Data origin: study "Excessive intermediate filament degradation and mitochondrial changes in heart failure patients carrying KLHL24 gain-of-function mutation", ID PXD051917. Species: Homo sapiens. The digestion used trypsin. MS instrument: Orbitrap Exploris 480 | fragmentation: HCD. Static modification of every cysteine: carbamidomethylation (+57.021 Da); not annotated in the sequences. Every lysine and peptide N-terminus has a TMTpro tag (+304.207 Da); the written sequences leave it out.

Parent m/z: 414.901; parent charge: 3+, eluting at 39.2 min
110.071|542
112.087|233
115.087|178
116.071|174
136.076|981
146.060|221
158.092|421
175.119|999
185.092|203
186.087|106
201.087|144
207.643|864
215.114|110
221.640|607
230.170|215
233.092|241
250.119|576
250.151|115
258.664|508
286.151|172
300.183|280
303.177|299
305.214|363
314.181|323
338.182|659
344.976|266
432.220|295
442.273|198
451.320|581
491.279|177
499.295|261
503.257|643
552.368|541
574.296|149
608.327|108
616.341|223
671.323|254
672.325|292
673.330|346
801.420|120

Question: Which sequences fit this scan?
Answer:
  HGQLAEAGR	very high

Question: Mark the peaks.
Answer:
175.119: y1
303.177: y3
432.220: y4
503.257: y5
616.341: y6
801.420: y8
442.273: b1
221.640: b1^2
499.295: b2
250.151: b2^2
314.181: b3^2
158.092: y1-17
215.114: y2-17
286.151: y3-17
110.071: imm. H
112.087: imm. R-17
305.214: intact tag